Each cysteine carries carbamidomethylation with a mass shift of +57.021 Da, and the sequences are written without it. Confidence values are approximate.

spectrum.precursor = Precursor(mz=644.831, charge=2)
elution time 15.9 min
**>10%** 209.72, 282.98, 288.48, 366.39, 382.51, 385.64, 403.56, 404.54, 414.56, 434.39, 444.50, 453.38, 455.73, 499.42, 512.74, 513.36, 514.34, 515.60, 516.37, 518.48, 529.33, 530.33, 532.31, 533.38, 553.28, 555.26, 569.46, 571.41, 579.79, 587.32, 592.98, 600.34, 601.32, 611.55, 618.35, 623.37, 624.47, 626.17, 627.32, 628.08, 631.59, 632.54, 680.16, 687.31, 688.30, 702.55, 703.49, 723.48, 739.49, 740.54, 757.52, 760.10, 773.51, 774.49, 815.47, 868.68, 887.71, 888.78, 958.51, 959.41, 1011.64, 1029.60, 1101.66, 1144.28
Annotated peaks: y4 = 403.56 | y4 isotope = 404.54 | y9^2 = 444.50 | b6-NH3 = 499.42 | y11^2 = 515.60 | y5 = 532.31 | y5 isotope = 533.38 | b7-H2O = 569.46 | b7 = 587.32 | y6 = 631.59 | y7 = 702.55 | y7 isotope = 703.49 | b9-H2O = 739.49 | b9-NH3 = 740.54 | b9 = 757.52 | y8 = 773.51 | b10-H2O = 868.68 | y9 = 887.71 | y9 isotope = 888.78 | y10 = 958.51 | y10 isotope = 959.41 | b12-NH3 or y11-H2O = 1011.64 | y11 = 1029.60
Sequence: STAAANAAVEAANK (0.99)
PTMs: none
Chemical formula: C52H89N17O21
Cleavages seen: 8 of 13
Protein: Secreted protein (SLIV_05455, A0ABN4DNC0)
Location: 513-526
Order not shown by the fragments: S1-A3, A11-K14

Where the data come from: The sample was obtained from Streptomyces lividans TK24. Protease for the digest: trypsin. The fragmentation method was CID. Expect fragment mass errors of up to 0.5 m/z.